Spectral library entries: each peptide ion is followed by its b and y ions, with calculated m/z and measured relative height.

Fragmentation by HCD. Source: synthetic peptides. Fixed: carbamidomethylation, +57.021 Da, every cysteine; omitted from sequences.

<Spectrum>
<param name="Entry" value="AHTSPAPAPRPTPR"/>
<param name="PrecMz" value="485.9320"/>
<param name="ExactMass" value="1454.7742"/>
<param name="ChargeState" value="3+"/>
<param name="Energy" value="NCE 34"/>
<mz_values>624.346 209.103 573.823 530.307 175.119 446.262 272.172 470.272 891.516 310.151</mz_values>
<intensity_values>999 796 726 433 145 127 92 80 69 64</intensity_values>
<label>"y12(2+)" "b2" "y11(2+)" "y10(2+)" "y1" "y8(2+)" "y2" "y4" "y8" "b3"</label>
</Spectrum>

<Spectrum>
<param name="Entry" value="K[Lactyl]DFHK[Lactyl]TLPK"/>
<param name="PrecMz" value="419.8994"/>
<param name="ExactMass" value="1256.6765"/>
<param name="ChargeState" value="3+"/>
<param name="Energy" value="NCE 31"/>
<mz_values>244.166 147.113 529.287 316.150 471.774 398.240 658.413 451.224 600.278 458.297 901.441 463.219 357.250 300.642 795.472 400.701 800.394 1014.525 329.710 507.766 556.293</mz_values>
<intensity_values>999 949 691 305 303 299 299 233 170 169 143 126 122 90 89 87 75 64 52 52 28</intensity_values>
<label>"y2" "y1" "y8(2+)" "b2" "y7(2+)" "y6(2+)" "y5" "b6(2+)" "b4" "y4" "b6" "b3" "y3" "b4(2+)" "y6" "b5(2+)" "b5" "b7" "y5(2+)" "b7(2+)" "b8(2+)"</label>
</Spectrum>

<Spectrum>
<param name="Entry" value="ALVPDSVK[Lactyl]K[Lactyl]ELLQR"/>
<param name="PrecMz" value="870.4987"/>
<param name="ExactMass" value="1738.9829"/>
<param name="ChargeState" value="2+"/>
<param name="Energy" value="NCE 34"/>
<mz_values>1456.801 1058.620 185.128 728.904 858.504 1244.721 1359.748 658.388 175.119 529.346 1157.689 416.262 303.178 284.197 529.814 1555.869 1211.652 778.438</mz_values>
<intensity_values>999 575 518 370 360 321 230 229 163 151 145 143 120 61 48 46 37 21</intensity_values>
<label>"y11" "y7" "b2" "y11(2+)" "y6" "y9" "y10" "y5" "y1" "y4" "y8" "y3" "y2" "b3" "y7(2+)" "y12" "b10" "y12(2+)"</label>
</Spectrum>

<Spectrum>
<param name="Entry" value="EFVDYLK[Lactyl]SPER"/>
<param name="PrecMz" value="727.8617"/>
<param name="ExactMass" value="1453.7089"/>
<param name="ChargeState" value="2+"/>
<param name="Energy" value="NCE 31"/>
<mz_values>277.118 688.362 801.446 1079.537 488.246 175.119 964.510 401.214 1178.605 663.340 654.277 482.759 1054.509 527.758 376.187</mz_values>
<intensity_values>999 786 682 627 599 597 485 420 187 186 170 127 54 35 17</intensity_values>
<label>"b2" "y5" "y6" "y8" "y4" "y1" "y7" "y3" "y9" "y10(2+)" "b5" "y7(2+)" "b8" "b8(2+)" "b3"</label>
</Spectrum>

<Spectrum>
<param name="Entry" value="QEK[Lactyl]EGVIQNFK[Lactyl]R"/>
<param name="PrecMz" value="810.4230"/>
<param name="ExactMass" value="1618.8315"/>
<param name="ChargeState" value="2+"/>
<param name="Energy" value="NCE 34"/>
<mz_values>1033.579 877.489 1162.621 175.119 764.405 1362.738 636.346 258.108 976.557 458.225 375.235</mz_values>
<intensity_values>999 947 821 756 646 413 311 277 202 199 99</intensity_values>
<label>"y8" "y6" "y9" "y1" "y5" "y10" "y4" "b2" "y7" "b3" "y2"</label>
</Spectrum>

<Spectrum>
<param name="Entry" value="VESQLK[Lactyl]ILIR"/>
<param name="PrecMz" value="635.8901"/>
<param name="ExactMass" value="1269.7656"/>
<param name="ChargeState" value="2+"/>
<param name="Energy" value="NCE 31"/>
<mz_values>1042.662 229.118 714.487 827.571 514.371 175.119 401.287 288.203 955.630 316.150 1171.704 414.289 557.293 444.209 521.835 478.319 357.747 757.409 870.493 983.577 379.208 1096.661</mz_values>
<intensity_values>999 887 861 695 570 498 481 386 184 158 145 86 68 59 35 30 28 15 15 13 1 1</intensity_values>
<label>"y8" "b2" "y5" "y6" "y4" "y1" "y3" "y2" "y7" "b3" "y9" "y6(2+)" "b5" "b4" "y8(2+)" "y7(2+)" "y5(2+)" "b6" "b7" "b8" "b6(2+)" "b9"</label>
</Spectrum>

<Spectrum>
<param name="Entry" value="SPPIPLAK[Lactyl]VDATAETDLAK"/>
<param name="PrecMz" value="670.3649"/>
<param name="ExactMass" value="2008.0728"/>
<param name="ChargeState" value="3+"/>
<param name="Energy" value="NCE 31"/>
<mz_values>676.351 395.229 1034.500 282.145 848.436 747.388 147.113 185.092 1133.568 438.763 876.519 547.309 605.366 919.473 331.234 975.587 446.261 424.722 218.150 1333.685 667.346 807.933 1404.722 492.282</mz_values>
<intensity_values>999 960 803 779 726 581 563 520 444 373 336 270 245 180 165 147 109 73 67 64 63 62 19 16</intensity_values>
<label>"y6" "b4" "y10" "b3" "y8" "y7" "y1" "b2" "y11" "b8(2+)" "b8" "y5" "b6" "y9" "y3" "b9" "y4" "y8(2+)" "y2" "y12" "y12(2+)" "y15(2+)" "y13" "b5"</label>
</Spectrum>

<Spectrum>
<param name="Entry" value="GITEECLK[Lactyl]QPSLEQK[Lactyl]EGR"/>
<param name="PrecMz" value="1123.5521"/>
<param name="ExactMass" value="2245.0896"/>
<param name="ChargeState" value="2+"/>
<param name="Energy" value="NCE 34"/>
<mz_values>1115.569 1243.628 1443.744 1556.828 689.358 818.400 175.119 232.140 361.183 561.299 272.160 1018.516 171.113 401.203</mz_values>
<intensity_values>999 246 182 87 59 56 55 51 48 29 28 27 22 17</intensity_values>
<label>"y9" "y10" "y11" "y12" "y5" "y6" "y1" "y2" "y3" "y4" "b3" "y8" "b2" "b4"</label>
</Spectrum>

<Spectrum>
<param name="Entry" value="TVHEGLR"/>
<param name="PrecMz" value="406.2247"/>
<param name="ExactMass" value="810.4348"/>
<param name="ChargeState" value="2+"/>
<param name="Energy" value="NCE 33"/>
<mz_values>288.203 175.119 345.224 474.267 338.182 524.246 201.123</mz_values>
<intensity_values>999 603 119 84 40 25 23</intensity_values>
<label>"y2" "y1" "y3" "y4" "b3" "b5" "b2"</label>
</Spectrum>

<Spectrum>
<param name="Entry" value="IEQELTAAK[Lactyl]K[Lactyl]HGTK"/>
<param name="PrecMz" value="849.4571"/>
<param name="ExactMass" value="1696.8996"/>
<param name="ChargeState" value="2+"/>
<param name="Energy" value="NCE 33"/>
<mz_values>1085.595 984.547 1198.679 913.510 442.241 371.193 1327.722 500.235 842.473 243.134 642.357 305.182 1455.780 147.113 543.301 792.915 728.394 599.843 248.160 613.319 492.777 664.364</mz_values>
<intensity_values>999 619 472 439 408 354 326 266 265 253 251 174 88 71 71 70 64 63 56 50 25 25</intensity_values>
<label>"y9" "y8" "y10" "y7" "y4" "b3" "y11" "b4" "y6" "b2" "y5" "y3" "y12" "y1" "y9(2+)" "y13(2+)" "y12(2+)" "y10(2+)" "y2" "b5" "y8(2+)" "y11(2+)"</label>
</Spectrum>

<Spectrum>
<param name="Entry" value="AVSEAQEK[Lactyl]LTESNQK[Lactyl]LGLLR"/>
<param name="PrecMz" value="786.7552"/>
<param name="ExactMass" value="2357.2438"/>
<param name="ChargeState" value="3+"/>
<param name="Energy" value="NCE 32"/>
<mz_values>175.119 288.203 458.309 571.393 171.113 771.509 915.442 673.328 258.145 387.187 1100.642 401.287 1229.685 986.539 458.225 507.309 550.825 1330.733 586.283 1345.648 715.326 722.412 899.567 1013.610 1028.526</mz_values>
<intensity_values>999 866 674 647 609 479 314 243 241 131 112 111 105 102 84 79 71 66 59 39 29 29 28 24 20</intensity_values>
<label>"y1" "y2" "y4" "y5" "b2" "y6" "b8" "b12(2+)" "b3" "b4" "y9" "y3" "y10" "y16(2+)" "b5" "y8(2+)" "y9(2+)" "y11" "b6" "b12" "b7" "y12(2+)" "y7" "y8" "b9"</label>
</Spectrum>

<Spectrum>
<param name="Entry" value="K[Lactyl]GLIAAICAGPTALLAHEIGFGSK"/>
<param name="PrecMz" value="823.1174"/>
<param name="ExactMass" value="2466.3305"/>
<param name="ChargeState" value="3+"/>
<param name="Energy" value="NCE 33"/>
<mz_values>371.229 258.145 945.479 1058.563 1497.806 874.442 495.256 1440.785 1171.647 784.925 1568.843 147.113 608.340 749.407 720.896 1242.684 737.383 484.313 438.235 291.166 739.471 626.387 234.145 1343.732 586.327</mz_values>
<intensity_values>999 346 287 245 210 190 185 160 140 113 108 107 102 100 94 91 80 69 53 51 50 46 43 39 29</intensity_values>
<label>"b3" "b2" "y9" "y10" "y15" "y8" "y5" "y14" "y11" "y16(2+)" "y16" "y1" "y6" "y15(2+)" "y14(2+)" "y12" "y7" "b4" "y4" "y3" "b7" "b6" "y2" "y13" "y11(2+)"</label>
</Spectrum>

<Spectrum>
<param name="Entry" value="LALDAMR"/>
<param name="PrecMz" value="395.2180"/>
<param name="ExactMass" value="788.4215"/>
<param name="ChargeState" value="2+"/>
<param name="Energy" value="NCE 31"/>
<mz_values>605.308 676.345 185.128 377.197 492.223 175.119 303.157 306.159 298.213 413.239 484.277</mz_values>
<intensity_values>999 593 437 427 416 143 34 18 13 9 6</intensity_values>
<label>"y5" "y6" "b2" "y3" "y4" "y1" "y5(2+)" "y2" "b3" "b4" "b5"</label>
</Spectrum>